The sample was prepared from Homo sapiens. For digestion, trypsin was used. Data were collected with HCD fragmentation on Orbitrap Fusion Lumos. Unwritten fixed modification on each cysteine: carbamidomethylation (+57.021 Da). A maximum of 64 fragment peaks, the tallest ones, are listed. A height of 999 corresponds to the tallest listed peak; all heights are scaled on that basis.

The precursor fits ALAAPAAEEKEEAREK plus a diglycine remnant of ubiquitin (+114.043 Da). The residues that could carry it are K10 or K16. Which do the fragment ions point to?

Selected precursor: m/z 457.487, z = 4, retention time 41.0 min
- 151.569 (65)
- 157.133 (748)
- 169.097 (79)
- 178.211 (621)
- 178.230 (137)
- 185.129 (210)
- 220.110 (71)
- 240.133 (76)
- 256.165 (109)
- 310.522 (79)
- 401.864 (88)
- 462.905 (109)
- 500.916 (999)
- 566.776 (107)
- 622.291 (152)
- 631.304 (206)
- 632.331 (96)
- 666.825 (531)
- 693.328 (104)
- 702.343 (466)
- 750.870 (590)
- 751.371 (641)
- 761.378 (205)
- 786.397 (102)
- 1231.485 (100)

The modification resides on K10; written in full, ALAAPAAEEK(gg)EEAREK. K10 accounts for y_5 at 632.331 and y_6 at 761.378, which K16 cannot do.

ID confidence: high
Ions assigned:
632.33  y_5
761.38  y_6
566.78  y_8++
631.30  y_9++
666.83  y_10++
702.34  y_11++
750.87  y_12++
500.92  y_12+++
786.40  y_13++
185.13  b_2
256.17  b_3
622.29  y_9-H2O++
693.33  y_11-H2O++
157.13  a_2
169.10  int AP
240.13  int AAP
751.37  y_12++ isotope